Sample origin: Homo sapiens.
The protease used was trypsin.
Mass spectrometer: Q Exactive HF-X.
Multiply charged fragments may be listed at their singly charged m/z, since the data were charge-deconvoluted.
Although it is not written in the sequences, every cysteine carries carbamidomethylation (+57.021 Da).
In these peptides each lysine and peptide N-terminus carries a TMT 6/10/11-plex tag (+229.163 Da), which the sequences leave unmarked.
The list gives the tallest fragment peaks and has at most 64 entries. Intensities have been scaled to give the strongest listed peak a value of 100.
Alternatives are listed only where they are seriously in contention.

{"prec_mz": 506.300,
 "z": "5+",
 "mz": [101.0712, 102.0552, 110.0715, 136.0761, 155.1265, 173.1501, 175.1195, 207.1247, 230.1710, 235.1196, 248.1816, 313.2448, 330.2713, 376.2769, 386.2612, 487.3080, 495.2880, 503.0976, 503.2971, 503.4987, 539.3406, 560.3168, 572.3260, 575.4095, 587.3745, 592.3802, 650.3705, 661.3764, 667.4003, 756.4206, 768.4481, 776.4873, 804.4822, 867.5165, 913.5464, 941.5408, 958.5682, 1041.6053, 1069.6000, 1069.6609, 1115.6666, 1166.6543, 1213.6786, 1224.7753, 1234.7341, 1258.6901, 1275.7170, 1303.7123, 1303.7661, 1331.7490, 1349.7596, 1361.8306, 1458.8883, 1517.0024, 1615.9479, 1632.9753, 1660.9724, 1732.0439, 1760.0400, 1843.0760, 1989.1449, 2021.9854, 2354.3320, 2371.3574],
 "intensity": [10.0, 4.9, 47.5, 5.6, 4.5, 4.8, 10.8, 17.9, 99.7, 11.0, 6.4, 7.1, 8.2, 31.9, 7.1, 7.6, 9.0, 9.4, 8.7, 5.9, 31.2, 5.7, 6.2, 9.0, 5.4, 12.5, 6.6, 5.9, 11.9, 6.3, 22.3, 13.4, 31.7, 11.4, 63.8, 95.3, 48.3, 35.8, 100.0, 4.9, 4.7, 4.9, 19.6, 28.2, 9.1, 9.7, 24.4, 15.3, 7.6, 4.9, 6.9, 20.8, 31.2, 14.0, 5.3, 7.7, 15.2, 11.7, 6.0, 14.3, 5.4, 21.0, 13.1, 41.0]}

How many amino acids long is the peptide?
Residues: 13.

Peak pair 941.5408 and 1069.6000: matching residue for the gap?
A difference of 128.0592 is observed; it matches glutamine (Q), residue mass 128.0586.

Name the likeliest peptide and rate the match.
CGKHQPHKVTQYK, probability 99%

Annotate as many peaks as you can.
101.0712 imm(Q)
110.0715 imm(H)
136.0761 imm(Y)
207.1247 internal PH-CO
230.1710 whole tag
235.1196 internal PH
376.2769 y1
539.3406 y2
592.3802 internal PHK
650.3705 y3-NH3
667.4003 y3
768.4481 y4
776.4873 a3
804.4822 b3
867.5165 y5
913.5464 a4
941.5408 b4
1041.6053 a5
1069.6000 b5
1166.6543 b6
1224.7753 y6
1275.7170 a7
1303.7123 b7
1361.8306 y7
1458.8883 y8
1632.9753 a8
1660.9724 b8
1732.0439 a9
1760.0400 b9
1843.0760 b10-H2O
1989.1449 b11

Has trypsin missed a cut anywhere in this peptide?
Yes, 2: after K3 and K8.

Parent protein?
Large ribosomal subunit protein eL42 (RPL36A, P83881), residues 15 to 27 (other genes whose proteins hold it: 1).

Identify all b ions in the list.
b3, b4, b5, b6, b7, b8, b9 and b11.